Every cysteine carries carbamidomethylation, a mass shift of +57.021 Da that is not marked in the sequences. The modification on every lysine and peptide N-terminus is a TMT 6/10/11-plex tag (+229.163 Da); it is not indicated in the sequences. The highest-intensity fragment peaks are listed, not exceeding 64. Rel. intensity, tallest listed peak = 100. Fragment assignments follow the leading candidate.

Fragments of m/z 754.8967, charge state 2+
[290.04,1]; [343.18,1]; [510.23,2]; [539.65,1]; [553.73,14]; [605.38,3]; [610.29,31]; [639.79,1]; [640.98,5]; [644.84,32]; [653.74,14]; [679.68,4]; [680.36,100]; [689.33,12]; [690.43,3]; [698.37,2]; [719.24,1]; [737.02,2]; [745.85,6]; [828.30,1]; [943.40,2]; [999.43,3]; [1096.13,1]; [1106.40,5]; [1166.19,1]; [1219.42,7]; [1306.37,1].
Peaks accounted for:
y(3) +SAI: 290.04
b(5): 828.30
b(6) +D: 943.40
b(7) +Y: 1106.40
b(8) +L: 1219.42
parent-H2O 2+: 745.85
Assignment: LPCVEDYLSAI
Probability: 0.90
Modifications: only the fixed ones
Formula: C65[13C]4H110N13[15N]O21S
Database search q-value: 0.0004
Taxon: Mus musculus
Measured neutral mass: 1507.779 Da
Specificity: one end was not made by the enzyme

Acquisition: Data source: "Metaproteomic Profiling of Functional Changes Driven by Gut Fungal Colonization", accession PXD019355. Organism of origin: Mus musculus. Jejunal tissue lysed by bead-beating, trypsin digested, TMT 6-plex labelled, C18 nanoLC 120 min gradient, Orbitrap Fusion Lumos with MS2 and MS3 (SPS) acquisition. The sample: material: jejunal tissue. For digestion, trypsin was used. Recorded with CID fragmentation (instrument: Orbitrap Fusion Lumos). Low-resolution MS/MS; allow 0.5 m/z on fragment masses.